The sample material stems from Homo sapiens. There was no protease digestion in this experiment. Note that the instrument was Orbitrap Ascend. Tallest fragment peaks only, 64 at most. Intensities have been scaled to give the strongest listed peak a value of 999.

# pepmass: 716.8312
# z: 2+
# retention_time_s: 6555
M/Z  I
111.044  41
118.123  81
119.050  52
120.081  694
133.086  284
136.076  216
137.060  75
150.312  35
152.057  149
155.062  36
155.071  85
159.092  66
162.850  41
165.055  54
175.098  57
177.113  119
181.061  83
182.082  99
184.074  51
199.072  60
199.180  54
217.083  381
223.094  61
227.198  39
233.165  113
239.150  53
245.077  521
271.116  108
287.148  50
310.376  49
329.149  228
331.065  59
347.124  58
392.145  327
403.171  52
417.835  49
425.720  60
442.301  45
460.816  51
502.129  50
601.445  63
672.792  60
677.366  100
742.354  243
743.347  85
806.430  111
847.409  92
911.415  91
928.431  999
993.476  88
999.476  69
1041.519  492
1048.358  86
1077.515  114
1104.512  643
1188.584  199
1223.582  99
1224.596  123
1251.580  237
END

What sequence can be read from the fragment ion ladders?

The precursor, m/z 716.8312 with charge state 2+, has neutral mass 1431.648 Da.

Beginning at water plus a proton (19.018), read the y ions from the C-terminus:
y1 182.082: +163.064 = Y
y2 329.149: +147.067 = F
y ion 742.354: +413.205 = a gap, not read here
y ion 928.431: +186.077 = W
y ion 1041.519: +113.088 = L/I
y ion 1188.584: +147.065 = F
Mass difference, last y ion to MH+: 244.07 = maybe D + E, or M(+15.99) + P; order not shown

The b ladder begins at 1.007 (a proton) and is read from the N-terminus:
b2 245.077: +244.070 = maybe D + E, or M(+15.99) + P; order not shown
b3 392.145: +147.068 = F
b ion 847.409: +455.264 = a gap, not read here
b ion 1104.512: +257.103 = maybe A + W, or E + Q; order not shown
b ion 1251.580: +147.068 = F
Beyond the last b ion, up to the whole peptide (MH+, less water): 163.06 = Y

Given the precursor mass, the b ion at 847.409 and the y ion at 742.354 break bonds that are 156.10 apart: R

Sequence with mass gaps: [244.070]FLWR[257.103]FY. Leu and Ile weigh the same, so both are written L.

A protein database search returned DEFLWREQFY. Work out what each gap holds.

244.070 = DE (calculated 244.070)
257.103 = EQ (calculated 257.101)
Whole peptide: calculated 1431.646 Da, measured 1431.648.

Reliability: 0.99
Assignments: y1+ at 182.082 | y2+ at 329.149 | y5+ at 742.354 | y6+ at 928.431 | y7+ at 1041.519 | y8+ at 1188.584 | b2+ at 245.077 | b3+ at 392.145 | b6+ at 847.409 | b8+ at 1104.512 | b9+ at 1251.580 | a2+ at 217.083 | a9+ at 1223.582 | imm. F at 120.081 | imm. Y at 136.076 | imm. W at 159.092 | a9+ 13C at 1224.596